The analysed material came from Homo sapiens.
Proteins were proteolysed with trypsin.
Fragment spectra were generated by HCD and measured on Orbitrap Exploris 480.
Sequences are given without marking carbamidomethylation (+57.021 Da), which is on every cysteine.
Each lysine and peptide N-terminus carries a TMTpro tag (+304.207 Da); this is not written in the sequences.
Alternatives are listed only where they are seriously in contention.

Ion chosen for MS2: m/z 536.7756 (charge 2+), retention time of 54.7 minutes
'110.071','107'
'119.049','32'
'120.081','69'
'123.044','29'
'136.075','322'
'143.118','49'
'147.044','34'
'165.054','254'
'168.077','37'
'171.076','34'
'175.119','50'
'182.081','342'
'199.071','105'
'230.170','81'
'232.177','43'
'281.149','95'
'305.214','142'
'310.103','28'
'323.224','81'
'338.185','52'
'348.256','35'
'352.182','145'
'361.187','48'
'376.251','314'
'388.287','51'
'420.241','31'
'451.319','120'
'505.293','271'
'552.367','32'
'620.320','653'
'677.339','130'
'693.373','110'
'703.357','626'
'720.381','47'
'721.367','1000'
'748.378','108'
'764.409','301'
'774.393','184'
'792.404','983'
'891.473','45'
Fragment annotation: 182.081 y1 | 281.149 y2 | 352.182 y3 | 376.251 b1 | 505.293 b2 | 620.320 b3 | 721.367 b4 | 792.404 b5 | 891.473 b6 | 703.357 b4-H2O | 774.393 b5-H2O | 348.256 a1 | 693.373 a4 | 764.409 a5 | 136.075 imm Y | 305.214 whole tag
Best hit: AEDTAVY
P(correct): 99%
Formula: C41[13C]7H74N8[15N]2O17
Mass error: -4.0 ppm
Explained intensity: 77%
Bonds covered: 6 of 6
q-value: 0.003
Cleavage: one end was not made by the enzyme
Order taken from the database: none